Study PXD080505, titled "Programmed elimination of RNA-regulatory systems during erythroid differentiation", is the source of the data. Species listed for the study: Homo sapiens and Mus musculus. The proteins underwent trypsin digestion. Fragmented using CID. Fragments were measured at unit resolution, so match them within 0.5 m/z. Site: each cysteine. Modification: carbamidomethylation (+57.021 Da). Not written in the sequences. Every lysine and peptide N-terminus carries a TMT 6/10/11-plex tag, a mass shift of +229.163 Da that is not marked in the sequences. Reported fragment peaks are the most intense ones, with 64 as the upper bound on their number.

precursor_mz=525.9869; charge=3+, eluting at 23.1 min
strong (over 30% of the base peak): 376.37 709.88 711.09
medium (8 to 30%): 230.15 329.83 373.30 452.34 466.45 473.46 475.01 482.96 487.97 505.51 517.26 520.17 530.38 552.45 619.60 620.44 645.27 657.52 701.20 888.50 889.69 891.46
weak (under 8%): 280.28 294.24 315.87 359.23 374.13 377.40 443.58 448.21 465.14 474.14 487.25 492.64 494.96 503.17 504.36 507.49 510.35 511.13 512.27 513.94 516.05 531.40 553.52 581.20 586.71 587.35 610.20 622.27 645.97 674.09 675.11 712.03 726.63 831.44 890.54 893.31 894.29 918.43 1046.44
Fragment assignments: 376.37: y1 +K | 473.46: y2 +P | 530.38: y3 +G | 645.27: y4 +D | 831.44: y5 +W | 918.43: y6 +S | 587.35: b1 +K | 329.83: b2++ +A | 373.30: b3++ +S | 466.45: b4++ +W | 552.45: b6++ +DG | 520.17: parent-H2O+++ | 377.40: y1 13C
Best match: KASWDGPK
Estimated probability: 99%
Modified residues: only the fixed ones
Elemental formula: C64[13C]12H121N14[15N]3O18
Calculated mass: 1574.9389 Da
Precursor error: -0.0 ppm
Matched intensity: 24%
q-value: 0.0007